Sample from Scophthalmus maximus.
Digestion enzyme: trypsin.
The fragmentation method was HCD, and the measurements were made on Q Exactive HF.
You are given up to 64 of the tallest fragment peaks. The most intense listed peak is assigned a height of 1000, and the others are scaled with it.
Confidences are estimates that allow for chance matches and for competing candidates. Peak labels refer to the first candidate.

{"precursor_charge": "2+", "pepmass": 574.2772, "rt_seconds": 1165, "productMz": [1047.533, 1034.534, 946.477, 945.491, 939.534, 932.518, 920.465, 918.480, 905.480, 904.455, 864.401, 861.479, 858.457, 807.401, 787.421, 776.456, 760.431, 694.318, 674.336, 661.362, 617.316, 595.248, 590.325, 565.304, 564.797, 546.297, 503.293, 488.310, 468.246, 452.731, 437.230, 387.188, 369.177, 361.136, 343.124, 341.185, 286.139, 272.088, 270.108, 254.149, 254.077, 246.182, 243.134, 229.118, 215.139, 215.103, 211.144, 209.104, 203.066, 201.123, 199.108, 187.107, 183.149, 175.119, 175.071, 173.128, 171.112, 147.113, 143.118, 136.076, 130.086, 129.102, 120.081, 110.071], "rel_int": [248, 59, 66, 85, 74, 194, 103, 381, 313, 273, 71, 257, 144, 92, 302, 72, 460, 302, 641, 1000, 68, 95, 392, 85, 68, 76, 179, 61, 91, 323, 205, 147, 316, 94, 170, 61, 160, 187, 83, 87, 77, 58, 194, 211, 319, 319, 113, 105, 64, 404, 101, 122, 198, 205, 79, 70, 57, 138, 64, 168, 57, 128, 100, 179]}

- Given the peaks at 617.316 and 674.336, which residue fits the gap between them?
  With a residue mass of 57.021, glycine (G) matches the gap of 57.020.

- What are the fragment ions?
  175.119 is y1 +R | 617.316 is y4 +QQW | 674.336 is y5 +G | 787.421 is y6 +L | 858.457 is y7 +A | 945.491 is y8 +S | 203.066 is b2 +DS | 361.136 is b4 +SA | 272.088 is b3-H2O | 343.124 is b4-H2O | 175.071 is a2

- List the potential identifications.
  DSSALGQQWR
Confidence: 0.99
Other possibilities: none in contention
Likely co-fragmented peptide: VDATVASGLASR (2+), giving 215.103 is b2 | 286.139 is b3 | 387.188 is b4 | 503.293 is y5 | 590.325 is y6 | 661.362 is y7 | 760.431 is y8 | 861.479 is y9 | 932.518 is y10